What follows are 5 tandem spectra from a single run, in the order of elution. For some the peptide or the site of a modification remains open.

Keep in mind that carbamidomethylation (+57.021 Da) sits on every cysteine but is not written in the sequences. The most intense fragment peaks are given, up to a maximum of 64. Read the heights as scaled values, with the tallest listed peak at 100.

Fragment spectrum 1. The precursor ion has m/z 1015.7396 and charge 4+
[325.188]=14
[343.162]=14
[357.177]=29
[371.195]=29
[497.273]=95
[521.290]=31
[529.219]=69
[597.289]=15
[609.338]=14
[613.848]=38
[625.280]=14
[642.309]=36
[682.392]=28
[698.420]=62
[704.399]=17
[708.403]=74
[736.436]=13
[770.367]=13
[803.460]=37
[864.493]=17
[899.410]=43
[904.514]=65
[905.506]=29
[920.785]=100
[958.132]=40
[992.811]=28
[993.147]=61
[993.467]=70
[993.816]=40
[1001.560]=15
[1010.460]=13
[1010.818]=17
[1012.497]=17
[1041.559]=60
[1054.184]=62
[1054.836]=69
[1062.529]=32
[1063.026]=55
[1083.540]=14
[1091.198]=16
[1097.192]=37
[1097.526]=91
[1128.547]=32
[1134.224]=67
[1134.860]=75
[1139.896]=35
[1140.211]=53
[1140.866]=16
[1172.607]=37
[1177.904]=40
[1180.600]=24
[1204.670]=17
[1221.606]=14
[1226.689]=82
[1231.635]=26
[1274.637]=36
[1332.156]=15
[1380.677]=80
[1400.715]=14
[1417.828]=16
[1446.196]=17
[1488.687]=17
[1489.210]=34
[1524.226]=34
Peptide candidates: {"ADVNELQEIASEPDSTHVYNVAEFDLMHTVVESLTR with an M+1 precursor": "highly likely"}
Annotated peaks:
[325.188]=14 "unknown"
[343.162]=14 "int. VNE"
[357.177]=29 "int. NEL"
[371.195]=29 "int. ELQ"
[497.273]=95 "unknown"
[521.290]=31 "y9 2+"
[529.219]=69 "b5"
[597.289]=15 "unknown"
[609.338]=14 "unknown"
[613.848]=38 "unknown"
[625.280]=14 "b6-NH3"
[642.309]=36 "b6"
[682.392]=28 "unknown"
[698.420]=62 "unknown"
[704.399]=17 "y6"
[708.403]=74 "unknown"
[736.436]=13 "unknown"
[770.367]=13 "b7"
[803.460]=37 "y7"
[864.493]=17 "unknown"
[899.410]=43 "b8"
[904.514]=65 "y8"
[905.506]=29 "unknown"
[920.785]=100 "y24 3+"
[958.132]=40 "unknown"
[992.811]=28 "y26 3+"
[993.147]=61 "y26 3+ 13C"
[993.467]=70 "unknown"
[993.816]=40 "unknown"
[1001.560]=15 "unknown"
[1010.460]=13 "unknown"
[1010.818]=17 "unknown"
[1012.497]=17 "b9"
[1041.559]=60 "y9"
[1054.184]=62 "y28 3+"
[1054.836]=69 "unknown"
[1062.529]=32 "y18 2+"
[1063.026]=55 "y18 2+ 13C"
[1083.540]=14 "b10"
[1091.198]=16 "unknown"
[1097.192]=37 "y29 3+"
[1097.526]=91 "y29 3+ 13C"
[1128.547]=32 "unknown"
[1134.224]=67 "unknown"
[1134.860]=75 "unknown"
[1139.896]=35 "y30 3+"
[1140.211]=53 "unknown"
[1140.866]=16 "unknown"
[1172.607]=37 "y10"
[1177.904]=40 "unknown"
[1180.600]=24 "y20 2+"
[1204.670]=17 "unknown"
[1221.606]=14 "unknown"
[1226.689]=82 "unknown"
[1231.635]=26 "unknown"
[1274.637]=36 "y22 2+"
[1332.156]=15 "y23 2+"
[1380.677]=80 "y24 2+"
[1400.715]=14 "y12"
[1417.828]=16 "unknown"
[1446.196]=17 "unknown"
[1488.687]=17 "y26 2+"
[1489.210]=34 "unknown"
[1524.226]=34 "y27 2+"

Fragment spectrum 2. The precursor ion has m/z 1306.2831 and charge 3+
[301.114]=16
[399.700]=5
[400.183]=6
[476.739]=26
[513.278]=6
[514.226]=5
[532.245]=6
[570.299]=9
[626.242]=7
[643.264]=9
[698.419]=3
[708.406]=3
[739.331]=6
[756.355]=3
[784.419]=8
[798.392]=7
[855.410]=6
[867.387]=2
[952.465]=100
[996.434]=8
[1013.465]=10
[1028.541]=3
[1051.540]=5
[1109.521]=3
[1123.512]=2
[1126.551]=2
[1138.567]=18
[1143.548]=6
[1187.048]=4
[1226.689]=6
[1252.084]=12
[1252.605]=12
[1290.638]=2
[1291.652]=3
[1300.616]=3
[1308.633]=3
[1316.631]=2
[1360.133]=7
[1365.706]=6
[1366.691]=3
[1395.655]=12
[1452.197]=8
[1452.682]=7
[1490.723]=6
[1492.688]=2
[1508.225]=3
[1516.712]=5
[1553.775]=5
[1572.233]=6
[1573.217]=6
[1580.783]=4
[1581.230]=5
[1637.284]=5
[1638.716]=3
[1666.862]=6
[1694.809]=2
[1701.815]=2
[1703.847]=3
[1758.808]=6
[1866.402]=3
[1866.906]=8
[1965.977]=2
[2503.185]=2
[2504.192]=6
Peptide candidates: {"NADVNELQEIASEPDSTHVYNVAEFDLMHTVVESL with an M+1 precursor": "highly likely"}
Annotated peaks:
[301.114]=16 "b3"
[399.700]=5 "unknown"
[400.183]=6 "b4"
[476.739]=26 "unknown"
[513.278]=6 "unknown"
[514.226]=5 "b5"
[532.245]=6 "unknown"
[570.299]=9 "unknown"
[626.242]=7 "b6-NH3"
[643.264]=9 "b6"
[698.419]=3 "unknown"
[708.406]=3 "unknown"
[739.331]=6 "b7-NH3"
[756.355]=3 "b7"
[784.419]=8 "y7"
[798.392]=7 "unknown"
[855.410]=6 "unknown"
[867.387]=2 "b8-NH3"
[952.465]=100 "unknown"
[996.434]=8 "b9-NH3"
[1013.465]=10 "b9"
[1028.541]=3 "y9"
[1051.540]=5 "unknown"
[1109.521]=3 "b10-NH3"
[1123.512]=2 "unknown"
[1126.551]=2 "b10"
[1138.567]=18 "unknown"
[1143.548]=6 "unknown"
[1187.048]=4 "unknown"
[1226.689]=6 "unknown"
[1252.084]=12 "y22 2+"
[1252.605]=12 "unknown"
[1290.638]=2 "y11"
[1291.652]=3 "y11 13C"
[1300.616]=3 "unknown"
[1308.633]=3 "unknown"
[1316.631]=2 "y23 2+"
[1360.133]=7 "y24 2+"
[1365.706]=6 "unknown"
[1366.691]=3 "unknown"
[1395.655]=12 "y25 2+"
[1452.197]=8 "y26 2+"
[1452.682]=7 "unknown"
[1490.723]=6 "y13"
[1492.688]=2 "b14-H2O"
[1508.225]=3 "y27-NH3 2+"
[1516.712]=5 "y27 2+"
[1553.775]=5 "unknown"
[1572.233]=6 "y28-NH3 2+"
[1573.217]=6 "unknown"
[1580.783]=4 "unknown"
[1581.230]=5 "unknown"
[1637.284]=5 "y29 2+"
[1638.716]=3 "unknown"
[1666.862]=6 "unknown"
[1694.809]=2 "unknown"
[1701.815]=2 "y30 2+"
[1703.847]=3 "y15"
[1758.808]=6 "y31 2+"
[1866.402]=3 "unknown"
[1866.906]=8 "y16"
[1965.977]=2 "y17"
[2503.185]=2 "y22"
[2504.192]=6 "y22 13C"

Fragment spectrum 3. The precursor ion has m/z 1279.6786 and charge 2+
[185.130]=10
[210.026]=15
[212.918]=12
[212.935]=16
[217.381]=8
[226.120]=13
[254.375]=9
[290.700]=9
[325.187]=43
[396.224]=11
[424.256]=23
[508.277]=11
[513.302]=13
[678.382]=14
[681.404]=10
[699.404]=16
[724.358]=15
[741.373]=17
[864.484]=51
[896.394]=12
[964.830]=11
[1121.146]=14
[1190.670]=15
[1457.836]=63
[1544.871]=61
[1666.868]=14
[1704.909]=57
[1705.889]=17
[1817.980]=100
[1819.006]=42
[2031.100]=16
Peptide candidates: {"DTTPLNVLCSPGIQVVSVGIKDVF": "highly likely"}
Annotated peaks:
[185.130]=10 "unknown"
[210.026]=15 "unknown"
[212.918]=12 "unknown"
[212.935]=16 "unknown"
[217.381]=8 "unknown"
[226.120]=13 "unknown"
[254.375]=9 "unknown"
[290.700]=9 "unknown"
[325.187]=43 "int. PLN"
[396.224]=11 "int. PGIQ"
[424.256]=23 "int. PLNV"
[508.277]=11 "y4"
[513.302]=13 "unknown"
[678.382]=14 "y6"
[681.404]=10 "unknown"
[699.404]=16 "unknown"
[724.358]=15 "b7-NH3"
[741.373]=17 "b7"
[864.484]=51 "y8"
[896.394]=12 "unknown"
[964.830]=11 "unknown"
[1121.146]=14 "unknown"
[1190.670]=15 "y11"
[1457.836]=63 "y14"
[1544.871]=61 "y15"
[1666.868]=14 "unknown"
[1704.909]=57 "y16"
[1705.889]=17 "unknown"
[1817.980]=100 "y17"
[1819.006]=42 "unknown"
[2031.100]=16 "y19"

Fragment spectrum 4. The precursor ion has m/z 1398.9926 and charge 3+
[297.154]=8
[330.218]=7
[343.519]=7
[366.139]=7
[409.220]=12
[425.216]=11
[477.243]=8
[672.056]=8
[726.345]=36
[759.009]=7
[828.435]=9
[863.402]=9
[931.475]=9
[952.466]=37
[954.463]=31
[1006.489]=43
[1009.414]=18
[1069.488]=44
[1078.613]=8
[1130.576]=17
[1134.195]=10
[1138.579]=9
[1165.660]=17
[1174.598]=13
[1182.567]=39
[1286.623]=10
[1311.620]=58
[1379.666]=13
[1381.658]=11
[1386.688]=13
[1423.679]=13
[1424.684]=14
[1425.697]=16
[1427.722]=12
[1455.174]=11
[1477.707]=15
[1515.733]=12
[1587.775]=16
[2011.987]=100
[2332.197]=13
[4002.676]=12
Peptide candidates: {"SIYDEGQSEPLTGVFTTEEVPAQQYLEIDEVTTDSFR with an M+1 precursor": "highly likely"}
Annotated peaks:
[297.154]=8 "unknown"
[330.218]=7 "unknown"
[343.519]=7 "unknown"
[366.139]=7 "unknown"
[409.220]=12 "y3"
[425.216]=11 "int. PAQQ"
[477.243]=8 "unknown"
[672.056]=8 "unknown"
[726.345]=36 "y6"
[759.009]=7 "unknown"
[828.435]=9 "unknown"
[863.402]=9 "unknown"
[931.475]=9 "unknown"
[952.466]=37 "unknown"
[954.463]=31 "y8"
[1006.489]=43 "y17 2+"
[1009.414]=18 "b9"
[1069.488]=44 "y9"
[1078.613]=8 "unknown"
[1130.576]=17 "unknown"
[1134.195]=10 "unknown"
[1138.579]=9 "unknown"
[1165.660]=17 "unknown"
[1174.598]=13 "unknown"
[1182.567]=39 "y10"
[1286.623]=10 "unknown"
[1311.620]=58 "y11"
[1379.666]=13 "unknown"
[1381.658]=11 "unknown"
[1386.688]=13 "unknown"
[1423.679]=13 "unknown"
[1424.684]=14 "y12"
[1425.697]=16 "y12 13C"
[1427.722]=12 "unknown"
[1455.174]=11 "unknown"
[1477.707]=15 "unknown"
[1515.733]=12 "unknown"
[1587.775]=16 "y13"
[2011.987]=100 "y17"
[2332.197]=13 "unknown"
[4002.676]=12 "unknown"

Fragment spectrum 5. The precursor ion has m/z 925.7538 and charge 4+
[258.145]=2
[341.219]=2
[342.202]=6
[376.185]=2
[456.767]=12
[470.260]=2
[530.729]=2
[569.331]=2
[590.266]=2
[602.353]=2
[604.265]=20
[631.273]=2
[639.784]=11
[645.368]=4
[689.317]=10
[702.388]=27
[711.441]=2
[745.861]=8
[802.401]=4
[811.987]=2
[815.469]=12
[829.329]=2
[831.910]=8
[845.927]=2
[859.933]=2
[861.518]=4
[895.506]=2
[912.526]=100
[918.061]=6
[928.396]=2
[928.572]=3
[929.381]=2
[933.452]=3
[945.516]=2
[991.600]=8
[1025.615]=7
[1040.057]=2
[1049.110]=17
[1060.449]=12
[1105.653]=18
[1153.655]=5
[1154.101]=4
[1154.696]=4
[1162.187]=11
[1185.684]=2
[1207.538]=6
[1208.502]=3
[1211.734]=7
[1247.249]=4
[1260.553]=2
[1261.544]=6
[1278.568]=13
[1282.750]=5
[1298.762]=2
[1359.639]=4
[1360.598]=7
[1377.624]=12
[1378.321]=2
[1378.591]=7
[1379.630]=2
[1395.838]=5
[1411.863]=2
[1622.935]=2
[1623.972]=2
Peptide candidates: {"IDGSN[Deamidated]NTGSVNFAVILDFLVNLLEKLPIGTQQIR": "about even", "IDGSNN[Deamidated]TGSVNFAVILDFLVNLLEKLPIGTQQIR": "about even"}
The peaks do not settle the modification site.
Annotated peaks for the first candidate:
[258.145]=2 "a3"
[341.219]=2 "int. NLL"
[342.202]=6 "int. ILD"
[376.185]=2 "int. LDF"
[456.767]=12 "y8 2+"
[470.260]=2 "int. NLLE"
[530.729]=2 "unknown"
[569.331]=2 "unknown"
[590.266]=2 "unknown"
[602.353]=2 "unknown"
[604.265]=20 "unknown"
[631.273]=2 "unknown"
[639.784]=11 "unknown"
[645.368]=4 "y5"
[689.317]=10 "unknown"
[702.388]=27 "y6"
[711.441]=2 "unknown"
[745.861]=8 "unknown"
[802.401]=4 "unknown"
[811.987]=2 "y14 2+"
[815.469]=12 "y7"
[829.329]=2 "b9-H2O"
[831.910]=8 "unknown"
[845.927]=2 "unknown"
[859.933]=2 "unknown"
[861.518]=4 "y15 2+"
[895.506]=2 "y8-NH3"
[912.526]=100 "y8"
[918.061]=6 "y16 2+"
[928.396]=2 "b10-H2O"
[928.572]=3 "unknown"
[929.381]=2 "b10-NH3"
[933.452]=3 "unknown"
[945.516]=2 "unknown"
[991.600]=8 "y17 2+"
[1025.615]=7 "y9"
[1040.057]=2 "unknown"
[1049.110]=17 "y18 2+"
[1060.449]=12 "b11"
[1105.653]=18 "y19 2+"
[1153.655]=5 "unknown"
[1154.101]=4 "unknown"
[1154.696]=4 "unknown"
[1162.187]=11 "y20 2+"
[1185.684]=2 "unknown"
[1207.538]=6 "b12"
[1208.502]=3 "unknown"
[1211.734]=7 "y21 2+"
[1247.249]=4 "y22 2+"
[1260.553]=2 "b13-H2O"
[1261.544]=6 "b13-NH3"
[1278.568]=13 "b13"
[1282.750]=5 "y11"
[1298.762]=2 "unknown"
[1359.639]=4 "b14-H2O"
[1360.598]=7 "b14-NH3"
[1377.624]=12 "b14"
[1378.321]=2 "unknown"
[1378.591]=7 "unknown"
[1379.630]=2 "unknown"
[1395.838]=5 "y12"
[1411.863]=2 "unknown"
[1622.935]=2 "y14"
[1623.972]=2 "unknown"

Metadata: Organism(s): Homo sapiens. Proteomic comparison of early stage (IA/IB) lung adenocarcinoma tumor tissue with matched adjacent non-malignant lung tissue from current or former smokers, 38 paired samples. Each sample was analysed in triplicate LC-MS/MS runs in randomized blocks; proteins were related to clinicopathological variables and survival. How were the ions fragmented? By HCD.